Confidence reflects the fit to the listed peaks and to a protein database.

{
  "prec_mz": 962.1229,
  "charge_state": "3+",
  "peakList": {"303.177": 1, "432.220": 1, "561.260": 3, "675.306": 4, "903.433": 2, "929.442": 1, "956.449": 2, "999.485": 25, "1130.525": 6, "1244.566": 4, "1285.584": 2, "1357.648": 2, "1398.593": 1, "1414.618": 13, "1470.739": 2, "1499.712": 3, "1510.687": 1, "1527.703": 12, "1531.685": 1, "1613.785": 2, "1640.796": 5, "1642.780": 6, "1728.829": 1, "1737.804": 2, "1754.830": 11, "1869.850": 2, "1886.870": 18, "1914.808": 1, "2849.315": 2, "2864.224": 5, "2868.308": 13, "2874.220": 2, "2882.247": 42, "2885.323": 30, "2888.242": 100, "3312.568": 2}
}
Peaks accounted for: nothing assigned
ID: none found
Neutral mass: 2883.347 Da

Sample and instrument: The sample was taken from Homo sapiens. The study asks how hypoxia promotes glycolysis beyond HIF-1-driven transcription of glycolytic enzymes. Rate-limiting glycolytic enzymes were immunoprecipitated from Caco-2 intestinal epithelial cells kept in normoxia or hypoxia (1% O2), and their interactomes were analysed by mass spectrometry. Recorded for this sample: strain: Caco-2; material: cells. The sample was digested using trypsin. Instrument = Q Exactive. Peaks come from MaxQuant's processed lists, in which most multiply charged fragments are given as 1+.